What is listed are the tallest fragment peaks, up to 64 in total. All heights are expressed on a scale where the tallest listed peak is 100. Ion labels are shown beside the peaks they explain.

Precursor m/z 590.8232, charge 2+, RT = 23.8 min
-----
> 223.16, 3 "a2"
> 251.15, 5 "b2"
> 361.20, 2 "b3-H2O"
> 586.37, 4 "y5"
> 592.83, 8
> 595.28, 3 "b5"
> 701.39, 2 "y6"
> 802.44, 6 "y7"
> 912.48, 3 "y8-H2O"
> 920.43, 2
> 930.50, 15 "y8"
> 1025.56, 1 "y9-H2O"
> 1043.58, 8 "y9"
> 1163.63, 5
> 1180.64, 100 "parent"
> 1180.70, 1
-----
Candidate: HIQTDQLLGR [0.99]
Mods: none
Molecular formula: C50H85N17O16
Theoretical neutral mass: 1179.6360 Da
Precursor error: -3.5 ppm
Share of listed intensity explained: 90%
Cleavages seen: 5 of 9
Protein match: Ribosome maturation factor RimM (rimM, Q9A2B4)
Position in protein: 112-121
Observed mass: 1179.632 Da

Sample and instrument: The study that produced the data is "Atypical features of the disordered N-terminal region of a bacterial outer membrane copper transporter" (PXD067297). Sample species: Caulobacter vibrioides NA1000. Recorded for this sample: strain: NA1000; medium: PYE. Proteins were subjected to digestion with trypsin. Tandem mass spectra were obtained on timsTOF Pro.